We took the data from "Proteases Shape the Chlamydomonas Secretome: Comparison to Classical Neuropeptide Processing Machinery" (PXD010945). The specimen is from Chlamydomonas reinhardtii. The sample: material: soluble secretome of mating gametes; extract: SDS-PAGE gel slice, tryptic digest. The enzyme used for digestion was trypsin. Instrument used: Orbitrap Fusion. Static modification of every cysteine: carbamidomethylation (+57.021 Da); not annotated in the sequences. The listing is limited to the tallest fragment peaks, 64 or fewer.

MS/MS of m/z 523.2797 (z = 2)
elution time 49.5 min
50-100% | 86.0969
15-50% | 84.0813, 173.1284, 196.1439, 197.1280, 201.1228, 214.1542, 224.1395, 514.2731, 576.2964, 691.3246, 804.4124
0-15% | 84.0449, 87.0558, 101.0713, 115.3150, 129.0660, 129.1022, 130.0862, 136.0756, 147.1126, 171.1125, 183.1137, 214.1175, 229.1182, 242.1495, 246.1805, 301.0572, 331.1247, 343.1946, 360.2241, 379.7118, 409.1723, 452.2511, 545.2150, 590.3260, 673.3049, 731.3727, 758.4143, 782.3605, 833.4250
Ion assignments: 86.10 is Imm-L/I, 691.32 is y6, 804.41 is y7, 514.27 is prec-H2O^2, 214.15 is a2, 576.30 is y5, 224.14 is b2-H2O, 84.08 is Imm-K-NH3, 201.12 is internal LD-CO, 147.11 is y1, 130.09 is y1-NH3, 782.36 is b7-H2O, 129.10 is y1-H2O, 343.19 is y3-NH3, 246.18 is y2, 101.07 is a1, 242.15 is b2, 360.22 is y3, 229.12 is internal LD, 452.25 is b4-H2O, 84.04 is Imm-E-H2O, 87.06 is Imm-N, 214.12 is internal NV, 331.12 is internal SEN
What it could be: {"QLLDSENVK": "99%"}
Modifications: none | Chemical formula: C44H76N12O17 | Theoretical neutral mass: 1044.5451 Da | Backbone bonds with an ion: 6 of 8 | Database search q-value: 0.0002 | Taxon: Chlamydomonas reinhardtii | Precursor neutral mass: 1044.545 Da | Residues the ladder does not order: Q1-L2, S5-E6